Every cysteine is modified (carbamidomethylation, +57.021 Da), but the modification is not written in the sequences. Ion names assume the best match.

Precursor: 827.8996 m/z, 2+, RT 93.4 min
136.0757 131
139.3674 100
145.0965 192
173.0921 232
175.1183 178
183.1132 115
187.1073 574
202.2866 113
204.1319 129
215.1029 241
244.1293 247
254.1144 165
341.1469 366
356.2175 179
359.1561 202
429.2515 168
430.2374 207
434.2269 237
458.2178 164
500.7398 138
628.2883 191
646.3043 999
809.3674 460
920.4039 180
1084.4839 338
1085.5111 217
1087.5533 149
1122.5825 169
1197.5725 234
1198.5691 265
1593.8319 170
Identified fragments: 204.1319 [y2] | 434.2269 [y4] | 646.3043 [y6] | 809.3674 [y7] | 1084.4839 [y9] | 1197.5725 [y10] | 215.1029 [b2] | 359.1561 [b4] | 458.2178 [b5] | 628.2883 [y6-H2O] | 920.4039 [y8-NH3] | 341.1469 [b4-H2O] | 187.1073 [a2] | 244.1293 [internal VSG] | 136.0757 [Imm-Y] | 1198.5691 [y10 isotope]
Likeliest peptide: DVSGVLFQYPDTEGK [very strong, 99%]
PTMs: none
Monoisotopic mass: 1653.7886 Da
Explained intensity: 67%
Cleavages seen: 8 of 14
Stretches of unproven order: D1-V2, S3-G4, F7-Q8, P10-D11, T12-E13, G14-K15

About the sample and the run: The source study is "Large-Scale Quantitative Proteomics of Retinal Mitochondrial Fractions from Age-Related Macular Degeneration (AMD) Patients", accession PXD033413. Species of origin: Homo sapiens. Recorded for this sample: material: retinal pigment epithelium, organelle-enriched fraction; clinical group: no AMD (Minnesota Grading System stage 1). Proteolysis: trypsin. Spectra from Orbitrap Fusion Lumos.